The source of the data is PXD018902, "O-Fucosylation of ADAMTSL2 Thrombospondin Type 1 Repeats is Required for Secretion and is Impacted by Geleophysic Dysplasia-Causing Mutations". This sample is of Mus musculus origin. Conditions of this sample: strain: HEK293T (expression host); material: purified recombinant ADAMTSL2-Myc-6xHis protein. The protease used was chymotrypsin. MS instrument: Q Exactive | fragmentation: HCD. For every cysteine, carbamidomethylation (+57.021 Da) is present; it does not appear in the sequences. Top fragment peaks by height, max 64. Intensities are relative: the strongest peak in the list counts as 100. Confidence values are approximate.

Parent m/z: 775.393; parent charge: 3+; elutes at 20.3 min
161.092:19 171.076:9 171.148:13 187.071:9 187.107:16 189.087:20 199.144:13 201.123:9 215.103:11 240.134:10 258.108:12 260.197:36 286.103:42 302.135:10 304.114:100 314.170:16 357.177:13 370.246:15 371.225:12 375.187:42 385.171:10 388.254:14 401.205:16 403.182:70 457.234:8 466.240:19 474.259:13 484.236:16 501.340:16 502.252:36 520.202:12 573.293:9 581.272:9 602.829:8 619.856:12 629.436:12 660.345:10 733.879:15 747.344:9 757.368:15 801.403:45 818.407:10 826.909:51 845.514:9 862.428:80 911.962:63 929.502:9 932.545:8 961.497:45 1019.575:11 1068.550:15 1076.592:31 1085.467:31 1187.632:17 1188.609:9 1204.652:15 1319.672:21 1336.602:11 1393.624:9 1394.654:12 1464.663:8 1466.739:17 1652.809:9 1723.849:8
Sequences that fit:
- TSDVVVAGEFDQGSSSEKIQKL (high, 99%)
Modifications: none | Chemical formula: C99H162N26O38 | Theoretical neutral mass: 2323.1543 Da | Share of listed intensity explained: 81% | Backbone bonds with an ion: 17 of 21 | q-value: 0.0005 | Protein: Chymotrypsinogen A (P00766) | Order not fixed by the main ion series: T1-S2, G8-E9, S16-E17, K21-L22
Ions assigned: 161.09 is a2 | 171.08 is b2-H2O | 171.15 is internal VV-CO | 187.07 is internal GE | 187.11 is internal DV-CO | 189.09 is b2 | 199.14 is internal VV | 215.10 is internal DV | 258.11 is internal AGE | 260.20 is y2 | 286.10 is b3-H2O | 302.14 is internal SDV | 304.11 is b3 | 314.17 is internal DVV | 357.18 is internal VAGE | 370.25 is y3-H2O | 371.23 is y3-NH3 | 375.19 is a4 | 385.17 is b4-H2O | 388.25 is y3 | 401.21 is internal SDVV | 403.18 is b4 | 474.26 is a5 | 484.24 is b5-H2O | 501.34 is y4 | 502.25 is b5 | 520.20 is internal EFDQ | 602.83 is y11^2+ | 629.44 is y5 | 660.35 is y12^2+ | 733.88 is y13^2+ | 826.91 is y15^2+ | 845.51 is y7 | 862.43 is y16^2+ | 911.96 is y17^2+ | 932.55 is y8 | 961.50 is y18^2+ | 1019.58 is y9 | 1068.55 is y20^2+ | 1076.59 is y10 | 1187.63 is y11-NH3 | 1204.65 is y11 | 1319.67 is y12 | 1466.74 is y13 | 1652.81 is y15 | 1723.85 is y16